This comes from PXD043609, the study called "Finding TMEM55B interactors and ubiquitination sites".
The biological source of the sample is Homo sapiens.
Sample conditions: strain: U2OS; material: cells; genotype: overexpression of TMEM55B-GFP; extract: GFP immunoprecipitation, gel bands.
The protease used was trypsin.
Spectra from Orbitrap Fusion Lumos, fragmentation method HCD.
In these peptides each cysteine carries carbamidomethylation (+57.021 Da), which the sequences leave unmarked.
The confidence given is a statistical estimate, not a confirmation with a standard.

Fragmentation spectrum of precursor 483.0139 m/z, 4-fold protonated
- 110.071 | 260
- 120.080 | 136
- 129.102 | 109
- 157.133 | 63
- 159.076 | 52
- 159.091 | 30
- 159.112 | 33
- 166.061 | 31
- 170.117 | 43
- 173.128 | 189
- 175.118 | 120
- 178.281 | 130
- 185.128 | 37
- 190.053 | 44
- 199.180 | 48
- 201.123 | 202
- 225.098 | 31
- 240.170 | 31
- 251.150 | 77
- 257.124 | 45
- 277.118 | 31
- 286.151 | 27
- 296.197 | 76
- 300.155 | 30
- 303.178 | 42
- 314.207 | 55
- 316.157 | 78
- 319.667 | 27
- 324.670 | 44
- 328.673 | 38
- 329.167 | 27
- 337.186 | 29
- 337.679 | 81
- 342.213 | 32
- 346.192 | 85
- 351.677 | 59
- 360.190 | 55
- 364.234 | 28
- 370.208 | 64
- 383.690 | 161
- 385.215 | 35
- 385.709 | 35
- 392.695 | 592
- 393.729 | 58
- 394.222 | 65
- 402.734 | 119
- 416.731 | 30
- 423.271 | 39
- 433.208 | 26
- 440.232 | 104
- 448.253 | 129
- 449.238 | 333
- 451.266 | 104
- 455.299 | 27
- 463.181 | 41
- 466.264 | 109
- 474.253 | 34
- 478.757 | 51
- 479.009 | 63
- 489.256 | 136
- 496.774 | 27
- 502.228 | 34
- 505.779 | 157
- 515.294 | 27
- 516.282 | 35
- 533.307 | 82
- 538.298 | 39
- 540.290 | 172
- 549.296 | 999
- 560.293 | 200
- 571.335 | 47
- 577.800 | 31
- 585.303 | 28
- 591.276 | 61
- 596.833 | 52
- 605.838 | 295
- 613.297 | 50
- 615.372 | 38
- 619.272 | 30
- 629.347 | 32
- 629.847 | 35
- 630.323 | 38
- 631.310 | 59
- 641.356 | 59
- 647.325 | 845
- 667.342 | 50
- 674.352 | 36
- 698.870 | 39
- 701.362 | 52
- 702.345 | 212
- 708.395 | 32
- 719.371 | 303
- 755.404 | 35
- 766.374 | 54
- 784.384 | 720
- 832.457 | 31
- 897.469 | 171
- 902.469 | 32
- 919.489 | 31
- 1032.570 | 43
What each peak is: 175.118 [y1+]; 303.178 [y2+]; 489.256 [y3+]; 560.293 [y4+]; 647.325 [y5+]; 784.384 [y6+]; 392.695 [y6++]; 897.469 [y7+]; 449.238 [y7++]; 505.779 [y8++]; 549.296 [y9++]; 605.838 [y10++]; 641.356 [y11++]; 698.870 [y12++]; 129.102 [b2++]; 533.307 [b4+]; 324.670 [b5++]; 719.371 [b6+]; 360.190 [b6++]; 832.457 [b7+]; 416.731 [b7++]; 919.489 [b8+]; 1032.570 [b9+]; 286.151 [y2-NH3+]; 766.374 [y6-H2O+]; 383.690 [y6-H2O++]; 440.232 [y7-H2O++]; 496.774 [y8-H2O++]; 540.290 [y9-H2O++]; 596.833 [y10-H2O++]; 240.170 [b2-NH3+]; 515.294 [b4-H2O+]; 516.282 [b4-NH3+]; 630.323 [b5-H2O+]; 631.310 [b5-NH3+]; 316.157 [b5-NH3++]; 701.362 [b6-H2O+]; 702.345 [b6-NH3+]; 351.677 [b6-NH3++]; 902.469 [b8-NH3+]; 478.757 [prec-NH3++++]; 157.133 [internal AL-CO]; 159.076 [internal SA]; 173.128 [internal LS-CO]; 185.128 [internal AL]; 201.123 [internal LS]; 225.098 [internal HS]; 251.150 [internal IH]; 277.118 [internal FE]; 296.197 [internal LSL-H2O]; 300.155 [internal DAL]; 314.207 [internal LSL]; 364.234 [internal LIH]; 451.266 [internal SLIH]; 463.181 [internal FEDA]; 110.071 [H immonium]; 120.080 [F immonium]; 159.091 [W immonium]; 479.009 [prec-NH3++++ 13C]
Candidate: KKFEDALSLIHSAWQR
Certainty: secure
Elemental formula: C88H137N25O24
Mass error: -0.2 ppm
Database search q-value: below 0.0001
From protein: Pleckstrin homology domain-containing family M member 2 (PLEKHM2, Q8IWE5)
Taxon: Homo sapiens
Neutral mass: 1928.026 Da
Order taken from the database: F3-E4